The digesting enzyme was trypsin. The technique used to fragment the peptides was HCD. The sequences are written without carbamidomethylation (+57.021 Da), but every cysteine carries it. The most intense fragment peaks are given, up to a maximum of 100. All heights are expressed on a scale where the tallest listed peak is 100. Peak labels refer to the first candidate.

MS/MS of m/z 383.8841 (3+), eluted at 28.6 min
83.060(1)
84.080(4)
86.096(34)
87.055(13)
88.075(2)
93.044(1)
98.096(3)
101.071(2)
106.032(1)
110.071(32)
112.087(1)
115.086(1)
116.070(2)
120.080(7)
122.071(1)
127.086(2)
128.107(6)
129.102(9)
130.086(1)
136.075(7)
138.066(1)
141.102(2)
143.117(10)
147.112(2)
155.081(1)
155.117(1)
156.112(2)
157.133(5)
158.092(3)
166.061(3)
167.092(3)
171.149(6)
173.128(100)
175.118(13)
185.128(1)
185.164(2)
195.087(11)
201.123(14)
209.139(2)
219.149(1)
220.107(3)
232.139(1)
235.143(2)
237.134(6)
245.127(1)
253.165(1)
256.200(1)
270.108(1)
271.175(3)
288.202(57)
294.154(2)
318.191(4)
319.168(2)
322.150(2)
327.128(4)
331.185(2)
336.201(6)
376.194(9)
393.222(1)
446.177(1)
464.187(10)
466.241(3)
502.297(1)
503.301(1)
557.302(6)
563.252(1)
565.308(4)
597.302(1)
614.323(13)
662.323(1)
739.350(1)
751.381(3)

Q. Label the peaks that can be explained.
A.
y_1	175.118
y_2	288.202
y_5	557.302
y_6	614.323
y_7	751.381
y_7^2	376.194
b_2	201.123
y_1-NH3	158.092
y_2-NH3	271.175
y_6-NH3	597.302
a_2	173.128
int. GP-CO	127.086
int. GP	155.081
int. HG-CO	167.092
int. HG	195.087
int. VH-CO	209.139
int. VH	237.134
int. PGD	270.108
int. VHG	294.154
int. GPGD	327.128
int. VVH	336.201
int. VVHG	393.222
L/I immonium	86.096
H immonium	110.071
R-NH3 immonium	112.087

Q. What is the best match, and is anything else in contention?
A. SLVVHGPGDIR (probable) / SLVVHGPGDLR (unlikely)
The sequence fits with Ile and with Leu.

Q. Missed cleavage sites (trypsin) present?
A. The peptide contains none.

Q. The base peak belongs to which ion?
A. The annotation at m/z 173.128 is a_2, which stands for the first 2 residues (SL), charge 1+, minus CO.

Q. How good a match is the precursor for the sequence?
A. Expected m/z 383.8840; deviation +0.2 ppm.

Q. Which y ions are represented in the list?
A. y1, y2, y5, y6 and y7.